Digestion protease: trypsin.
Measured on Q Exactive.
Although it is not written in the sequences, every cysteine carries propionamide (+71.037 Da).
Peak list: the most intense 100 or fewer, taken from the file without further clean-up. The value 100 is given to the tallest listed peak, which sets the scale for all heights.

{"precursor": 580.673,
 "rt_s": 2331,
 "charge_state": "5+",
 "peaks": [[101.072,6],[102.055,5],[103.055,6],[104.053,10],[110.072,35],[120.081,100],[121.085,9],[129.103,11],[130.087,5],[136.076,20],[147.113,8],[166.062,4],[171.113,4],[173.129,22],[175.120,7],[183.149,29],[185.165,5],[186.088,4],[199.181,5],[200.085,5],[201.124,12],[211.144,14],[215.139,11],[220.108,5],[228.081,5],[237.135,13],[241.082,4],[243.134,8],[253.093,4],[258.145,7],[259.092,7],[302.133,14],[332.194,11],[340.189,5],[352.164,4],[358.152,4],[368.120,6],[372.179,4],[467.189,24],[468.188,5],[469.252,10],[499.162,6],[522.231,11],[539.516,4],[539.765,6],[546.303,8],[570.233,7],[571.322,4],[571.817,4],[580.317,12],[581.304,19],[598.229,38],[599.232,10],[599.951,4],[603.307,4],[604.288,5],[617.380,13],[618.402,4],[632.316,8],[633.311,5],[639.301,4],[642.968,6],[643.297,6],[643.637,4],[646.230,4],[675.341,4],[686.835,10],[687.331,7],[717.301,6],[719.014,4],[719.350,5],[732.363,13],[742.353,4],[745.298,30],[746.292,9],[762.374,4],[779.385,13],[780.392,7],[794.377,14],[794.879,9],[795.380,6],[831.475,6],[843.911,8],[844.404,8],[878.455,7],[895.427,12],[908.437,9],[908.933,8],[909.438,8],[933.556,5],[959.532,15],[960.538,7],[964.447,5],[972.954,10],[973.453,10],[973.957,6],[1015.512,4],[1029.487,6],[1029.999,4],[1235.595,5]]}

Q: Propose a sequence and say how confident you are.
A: VHDDMFPLEEVSQHGYHVFYHGQK
Estimated probability: 0.99

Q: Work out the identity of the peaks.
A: 101.072 imm Q, 102.055 imm E, 104.053 imm M, 110.072 imm H, 120.081 imm F, 121.085 imm F isotope, 129.103 y1-H2O, 130.087 y1-NH3, 136.076 imm Y, 147.113 y1, 183.149 internal PL-CO, 186.088 internal GQ, 211.144 internal PL, 215.139 internal LE-CO, 237.135 b2, 241.082 internal EE-H2O, 243.134 internal LE, 253.093 internal HD, 258.145 y2-NH3, 259.092 internal EE, 332.194 y3, 340.189 internal PLE, 352.164 b3, 358.152 internal HGY, 368.120 internal HDD, 372.179 internal LEE, 467.189 b4, 468.188 b4 isotope, 469.252 y4, 499.162 internal HDDM, 570.233 a5, 598.229 b5, 599.232 b5 isotope, 632.316 y5, 686.835 y11++, 687.331 y11++ isotope, 717.301 a6, 719.014 y18+++, 719.350 y18+++ isotope, 742.353 y12-NH3++, 745.298 b6, 779.385 y6, 780.392 y6 isotope, 794.377 y13++, 794.879 y13++ isotope, 795.380 y13++ 2nd isotope, 843.911 y14++, 878.455 y7, 908.437 y15++, 908.933 y15++ isotope, 909.438 y15++ 2nd isotope, 964.447 y16-NH3++, 972.954 y16++, 973.453 y16++ isotope, 973.957 y16++ 2nd isotope, 1015.512 y8, 1029.487 y17++, 1235.595 y10

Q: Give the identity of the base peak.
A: That peak, m/z 120.081, is imm F: the immonium ion of phenylalanine.

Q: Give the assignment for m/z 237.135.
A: The peak at m/z 237.135 belongs to b2, i.e. the first 2 residues (VH), charge 1+.

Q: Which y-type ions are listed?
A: y1, y3, y4, y5, y6, y7, y8, y10, y11, y13, y14, y15, y16, y17 and y18.

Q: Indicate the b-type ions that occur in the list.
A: b2, b3, b4, b5 and b6.